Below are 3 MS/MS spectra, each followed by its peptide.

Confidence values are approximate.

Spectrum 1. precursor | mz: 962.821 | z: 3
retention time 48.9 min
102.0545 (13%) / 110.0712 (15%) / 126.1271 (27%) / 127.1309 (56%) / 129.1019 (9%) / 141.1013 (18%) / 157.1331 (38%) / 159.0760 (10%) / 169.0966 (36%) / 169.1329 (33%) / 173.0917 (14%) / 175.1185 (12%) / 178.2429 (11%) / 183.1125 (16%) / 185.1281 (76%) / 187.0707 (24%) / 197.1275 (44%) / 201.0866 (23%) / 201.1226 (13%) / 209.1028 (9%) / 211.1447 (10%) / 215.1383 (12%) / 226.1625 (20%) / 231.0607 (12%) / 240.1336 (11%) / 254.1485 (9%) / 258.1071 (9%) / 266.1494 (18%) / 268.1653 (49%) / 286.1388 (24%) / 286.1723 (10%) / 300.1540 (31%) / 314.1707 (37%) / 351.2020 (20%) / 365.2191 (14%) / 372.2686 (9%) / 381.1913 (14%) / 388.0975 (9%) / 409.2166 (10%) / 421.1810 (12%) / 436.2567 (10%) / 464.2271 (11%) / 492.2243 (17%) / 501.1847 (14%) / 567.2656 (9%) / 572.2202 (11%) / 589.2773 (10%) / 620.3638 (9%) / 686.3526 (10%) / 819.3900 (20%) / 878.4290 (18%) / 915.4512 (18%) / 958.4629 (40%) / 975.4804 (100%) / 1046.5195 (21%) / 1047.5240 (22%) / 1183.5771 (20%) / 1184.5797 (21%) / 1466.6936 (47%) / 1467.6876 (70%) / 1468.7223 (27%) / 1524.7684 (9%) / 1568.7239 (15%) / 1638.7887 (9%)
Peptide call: LAEVGEITAPAPVATPGEHAPPWWFSR [90%]
Bonds covered: 10 of 26
Peak labels: y7 975.48, b2 185.13, y12 isotope 1467.69, internal APV 268.17, y12 1466.69, y7-NH3 958.46, a2 157.13, b3 314.17, internal AEV 300.15, internal EVG 286.14, y8 isotope 1047.52, y8 1046.52, y9 isotope 1184.58, y9 1183.58, internal PAP 266.15, y6 878.43, immonium H 110.07, internal PAPV 365.22, internal PPW 381.19, immonium E 102.05, y1 175.12, internal PGEH 421.18, internal APA 240.13, y3 409.22, internal PAPVA 436.26, a3 286.17, y14 1638.79

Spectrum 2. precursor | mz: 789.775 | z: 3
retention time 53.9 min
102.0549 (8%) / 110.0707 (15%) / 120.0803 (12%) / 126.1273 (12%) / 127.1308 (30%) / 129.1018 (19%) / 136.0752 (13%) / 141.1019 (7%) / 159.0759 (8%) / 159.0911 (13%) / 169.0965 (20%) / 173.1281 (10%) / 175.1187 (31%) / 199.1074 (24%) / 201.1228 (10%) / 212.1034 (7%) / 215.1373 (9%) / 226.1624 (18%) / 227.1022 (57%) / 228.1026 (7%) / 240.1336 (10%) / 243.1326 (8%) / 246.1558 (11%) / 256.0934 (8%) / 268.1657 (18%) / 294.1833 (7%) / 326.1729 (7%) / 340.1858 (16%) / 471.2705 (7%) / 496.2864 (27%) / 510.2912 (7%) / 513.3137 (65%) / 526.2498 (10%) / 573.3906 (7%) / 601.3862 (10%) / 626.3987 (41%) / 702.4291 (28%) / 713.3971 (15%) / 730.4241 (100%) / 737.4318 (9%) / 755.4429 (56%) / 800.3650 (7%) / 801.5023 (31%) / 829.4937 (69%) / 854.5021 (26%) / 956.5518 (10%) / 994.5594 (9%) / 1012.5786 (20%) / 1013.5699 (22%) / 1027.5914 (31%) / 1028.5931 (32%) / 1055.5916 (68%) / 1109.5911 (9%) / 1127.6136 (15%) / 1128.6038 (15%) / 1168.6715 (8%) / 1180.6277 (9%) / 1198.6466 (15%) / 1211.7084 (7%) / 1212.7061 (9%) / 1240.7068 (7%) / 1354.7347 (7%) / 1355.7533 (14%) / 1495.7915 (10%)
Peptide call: RLFALEVPEIADGTVEIPAVAR isolated at M+1 [99%]
Bonds covered: 13 of 21
Peak labels: b6 730.42, b7 829.49, b9 1055.59, y5 513.31, internal PE 227.10, y7 755.44, y6 626.40, a9 isotope 1028.59, a7 801.50, y1 175.12, a9 1027.59, a6 702.43, y5-NH3 496.29, y8 854.50, internal PE-CO 199.11, y10 1012.58, internal PA 169.10, internal PAV 268.17, internal PEI 340.19, y12 1198.65, y11 1127.61, b6-NH3 713.40, immonium F 120.08, y2 246.16, internal PEIAD 526.25, internal TV 201.12, internal TV-CO 173.13, b5 601.39, b14-NH3 1495.79, internal LE-CO 215.14, y12-H2O 1180.63, y10-H2O 994.56, y11-H2O 1109.59, y7-H2O 737.43, internal LE 243.13, b10 1168.67, internal GT 159.08, immonium E 102.05, b12 1354.73, a5 573.39, b4-NH3 471.27, internal EVP 326.17, internal PA-CO 141.10

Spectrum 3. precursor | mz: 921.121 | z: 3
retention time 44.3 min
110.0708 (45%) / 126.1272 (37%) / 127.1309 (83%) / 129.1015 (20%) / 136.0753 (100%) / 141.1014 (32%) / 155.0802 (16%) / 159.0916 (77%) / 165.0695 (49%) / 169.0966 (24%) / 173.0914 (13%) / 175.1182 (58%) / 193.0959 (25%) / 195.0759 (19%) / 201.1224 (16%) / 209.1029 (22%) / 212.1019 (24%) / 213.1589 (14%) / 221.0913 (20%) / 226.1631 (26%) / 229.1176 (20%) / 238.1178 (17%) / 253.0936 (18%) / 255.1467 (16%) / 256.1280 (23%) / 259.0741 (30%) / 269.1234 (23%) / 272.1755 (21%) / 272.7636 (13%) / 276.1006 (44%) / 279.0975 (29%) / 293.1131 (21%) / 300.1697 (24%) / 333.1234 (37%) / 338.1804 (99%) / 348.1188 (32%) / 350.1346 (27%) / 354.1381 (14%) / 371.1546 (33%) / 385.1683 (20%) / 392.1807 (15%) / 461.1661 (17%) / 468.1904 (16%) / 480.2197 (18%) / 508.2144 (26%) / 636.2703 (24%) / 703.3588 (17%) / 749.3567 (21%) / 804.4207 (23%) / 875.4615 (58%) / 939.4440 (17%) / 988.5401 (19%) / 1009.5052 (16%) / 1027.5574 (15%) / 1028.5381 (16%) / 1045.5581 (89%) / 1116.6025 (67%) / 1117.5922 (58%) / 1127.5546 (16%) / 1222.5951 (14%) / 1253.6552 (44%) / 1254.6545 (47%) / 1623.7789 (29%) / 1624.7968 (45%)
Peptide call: M(+15.99)QGYEVLWLPGTDHAGIATQTAVER isolated at M+2 [90%]
Bonds covered: 10 of 24
Peak labels: immonium Y 136.08, y10 1045.56, immonium W 159.09, y11 1116.60, y8 875.46, y1 175.12, y12 isotope 1254.65, immonium H 110.07, b2 276.10, y12 1253.66, b3 333.12, internal PGTD 371.15, b2-NH3 259.07, y16 1623.78, internal GYE 350.13, internal PGTDH 508.21, b2-CH4SO 212.10, y7 804.42, b3-CH4SO 269.12, internal PGT 256.13, y9 988.54, internal PGT-H2O 238.12, y10-NH3 1028.54, internal YEV 392.18, y10-H2O 1027.56, internal TDH 354.14

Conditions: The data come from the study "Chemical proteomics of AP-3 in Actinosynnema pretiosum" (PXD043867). Sample: Actinosynnema pretiosum. The study asks which proteins of the ansamitocin P-3 (AP-3) producer Actinosynnema pretiosum bind its own product. Cell lysates were photo-crosslinked with an AP-3-derived diazirine-alkyne probe (QG-YNE) or a control probe lacking AP-3 (dead-YNE), enriched on streptavidin, and compared by TMT 2-plex in three assays with different UV exposure times. Sample conditions: strain: ATCC 31280; material: mycelium cell lysate; genotype: wild type; extract: photoaffinity probe pull-down, streptavidin enrichment; tmt mix: dead-YNE control probe (126) and QG-YNE AP-3 probe (127). The enzyme used for digestion was trypsin. The instrument was Orbitrap Fusion Lumos, and the fragmentation method was HCD.